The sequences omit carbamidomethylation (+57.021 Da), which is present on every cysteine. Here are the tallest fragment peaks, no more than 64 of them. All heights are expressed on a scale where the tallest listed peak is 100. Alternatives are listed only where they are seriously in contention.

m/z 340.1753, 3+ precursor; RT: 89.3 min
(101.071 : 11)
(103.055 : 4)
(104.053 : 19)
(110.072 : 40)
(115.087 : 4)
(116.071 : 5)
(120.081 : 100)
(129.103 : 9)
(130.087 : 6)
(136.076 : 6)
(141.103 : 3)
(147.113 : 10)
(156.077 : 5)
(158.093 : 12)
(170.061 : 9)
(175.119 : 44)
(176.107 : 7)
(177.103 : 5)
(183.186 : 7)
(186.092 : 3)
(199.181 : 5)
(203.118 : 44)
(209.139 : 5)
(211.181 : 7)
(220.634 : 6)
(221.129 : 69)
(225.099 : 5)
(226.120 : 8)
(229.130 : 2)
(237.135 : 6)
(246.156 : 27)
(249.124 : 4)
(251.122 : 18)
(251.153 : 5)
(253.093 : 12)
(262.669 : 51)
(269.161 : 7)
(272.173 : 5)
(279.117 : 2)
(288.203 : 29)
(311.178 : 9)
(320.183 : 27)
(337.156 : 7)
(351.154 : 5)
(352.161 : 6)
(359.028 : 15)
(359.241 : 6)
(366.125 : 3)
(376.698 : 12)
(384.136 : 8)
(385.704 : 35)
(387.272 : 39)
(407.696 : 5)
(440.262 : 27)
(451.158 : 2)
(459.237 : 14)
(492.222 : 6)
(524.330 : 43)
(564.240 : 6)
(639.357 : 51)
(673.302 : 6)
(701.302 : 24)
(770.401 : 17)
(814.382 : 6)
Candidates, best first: {"TFMDHVLR": "almost certain"}
Formula: C45H71N13O12S
Precursor mass error: -2.5 ppm
Order not shown by the fragments: none
Assignments:
m/z 175.119: y1
m/z 288.203: y2
m/z 387.272: y3
m/z 524.330: y4
m/z 262.669: y4^2
m/z 639.357: y5
m/z 320.183: y5^2
m/z 770.401: y6
m/z 385.704: y6^2
m/z 459.237: y7^2
m/z 249.124: b2
m/z 158.093: y1-NH3
m/z 311.178: y5-H2O^2
m/z 376.698: y6-H2O^2
m/z 221.129: a2
m/z 209.139: int(HV-CO)
m/z 225.099: int(DH-CO)
m/z 237.135: int(HV)
m/z 251.122: int(FM-CO)
m/z 253.093: int(DH)
m/z 279.117: int(FM)
m/z 352.161: int(DHV)
m/z 384.136: int(MDH)
m/z 104.053: imm M
m/z 110.072: imm H
m/z 120.081: imm F

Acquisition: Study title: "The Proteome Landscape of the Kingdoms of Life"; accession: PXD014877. Experimental condition: organism: Gallus gallus; fraction: high-pH fraction 7. Protease for the digest: trypsin. Spectra were acquired by HCD fragmentation; the instrument was Q Exactive.